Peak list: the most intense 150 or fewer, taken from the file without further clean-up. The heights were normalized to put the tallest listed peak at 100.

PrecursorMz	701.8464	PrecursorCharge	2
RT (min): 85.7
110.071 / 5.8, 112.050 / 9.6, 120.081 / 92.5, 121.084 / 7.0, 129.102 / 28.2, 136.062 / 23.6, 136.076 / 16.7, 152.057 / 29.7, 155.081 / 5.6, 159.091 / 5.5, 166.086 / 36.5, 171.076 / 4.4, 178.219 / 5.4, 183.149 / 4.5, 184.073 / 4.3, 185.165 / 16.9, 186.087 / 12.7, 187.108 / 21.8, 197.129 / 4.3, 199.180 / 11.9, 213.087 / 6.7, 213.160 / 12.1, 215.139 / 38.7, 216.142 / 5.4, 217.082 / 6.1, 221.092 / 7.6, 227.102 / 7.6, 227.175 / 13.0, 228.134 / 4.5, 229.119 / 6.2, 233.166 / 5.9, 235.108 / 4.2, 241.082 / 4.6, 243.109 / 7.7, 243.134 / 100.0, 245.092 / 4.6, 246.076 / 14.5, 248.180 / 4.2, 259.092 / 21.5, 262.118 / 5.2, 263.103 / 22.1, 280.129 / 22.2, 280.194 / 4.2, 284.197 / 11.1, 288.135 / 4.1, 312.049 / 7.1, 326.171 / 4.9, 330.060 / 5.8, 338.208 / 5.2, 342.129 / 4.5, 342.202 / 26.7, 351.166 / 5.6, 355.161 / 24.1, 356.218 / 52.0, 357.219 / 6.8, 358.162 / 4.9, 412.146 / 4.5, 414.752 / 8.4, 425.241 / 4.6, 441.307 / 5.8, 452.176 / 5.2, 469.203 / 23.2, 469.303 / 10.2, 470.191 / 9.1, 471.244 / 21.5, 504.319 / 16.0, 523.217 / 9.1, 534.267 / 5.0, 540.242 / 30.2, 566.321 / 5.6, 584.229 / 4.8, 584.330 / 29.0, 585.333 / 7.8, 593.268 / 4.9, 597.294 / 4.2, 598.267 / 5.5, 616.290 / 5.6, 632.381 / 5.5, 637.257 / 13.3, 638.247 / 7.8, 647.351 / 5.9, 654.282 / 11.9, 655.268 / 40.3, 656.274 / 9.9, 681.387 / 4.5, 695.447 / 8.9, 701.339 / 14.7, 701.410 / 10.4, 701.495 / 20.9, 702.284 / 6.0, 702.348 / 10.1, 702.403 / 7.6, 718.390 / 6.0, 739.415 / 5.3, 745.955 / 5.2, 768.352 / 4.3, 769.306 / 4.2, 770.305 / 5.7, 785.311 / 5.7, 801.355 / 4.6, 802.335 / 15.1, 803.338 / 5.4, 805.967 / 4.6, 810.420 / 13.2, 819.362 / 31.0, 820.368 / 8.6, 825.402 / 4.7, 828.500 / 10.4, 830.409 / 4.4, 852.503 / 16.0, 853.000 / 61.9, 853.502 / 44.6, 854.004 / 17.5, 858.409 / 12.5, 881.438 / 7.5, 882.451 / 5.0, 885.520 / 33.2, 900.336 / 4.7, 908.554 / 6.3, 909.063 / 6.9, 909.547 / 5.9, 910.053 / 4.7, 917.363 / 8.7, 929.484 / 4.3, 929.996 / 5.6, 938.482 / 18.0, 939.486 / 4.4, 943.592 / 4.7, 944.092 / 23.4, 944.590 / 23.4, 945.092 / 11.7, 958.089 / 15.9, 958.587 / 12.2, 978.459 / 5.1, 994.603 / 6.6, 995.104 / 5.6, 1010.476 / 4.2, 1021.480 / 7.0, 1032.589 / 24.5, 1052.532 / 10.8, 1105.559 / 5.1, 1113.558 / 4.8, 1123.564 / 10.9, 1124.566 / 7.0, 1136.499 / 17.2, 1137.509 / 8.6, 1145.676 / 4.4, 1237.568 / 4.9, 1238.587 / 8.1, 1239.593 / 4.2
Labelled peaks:
166.086	y1
280.129	y2
351.166	y3
593.268	y5
819.362	y7
243.134	b2
356.218	b3
469.303	b4
584.330	b5
681.387	b6
810.420	b7
938.482	b8
1052.532	b9
1123.564	b10
262.118	y2-H2O
263.103	y2-NH3
801.355	y7-H2O
802.335	y7-NH3
917.363	y8-NH3
338.208	b3-H2O
566.321	b5-H2O
1105.559	b10-H2O
215.139	a2
441.307	a4
326.171	internal-LDP
342.129	internal-DPE
342.202	internal-LLD
355.161	internal-PEQ
469.203	internal-PEQN
470.191	internal-DPEQ
471.244	internal-ELLD
540.242	internal-PEQNA
654.282	internal-PEQNAN
120.081	immonium F
121.084	immonium F 13C
216.142	a2 13C
357.219	b3 13C
585.333	b5 13C
803.338	y7-NH3 13C
820.368	y7 13C
939.486	b8 13C
1124.566	b10 13C
Proposed peptide: LELLDPEQNANF
Confidence in the match: 99%
Elemental formula: C62H95N15O22; Monoisotopic mass: 1401.6776 Da; Precursor error: +0.5 ppm; Cleavages seen: 10 of 11; Organism: Homo sapiens; Order not shown by the fragments: L1-E2

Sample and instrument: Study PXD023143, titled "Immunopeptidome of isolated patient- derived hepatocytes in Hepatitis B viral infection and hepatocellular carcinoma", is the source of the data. Organism of origin: Homo sapiens. Experimental condition: extract: HLA-I bound peptides (immunoprecipitation). The analysis was done without digesting the sample with a protease. Instrument: Orbitrap Fusion Lumos, HCD.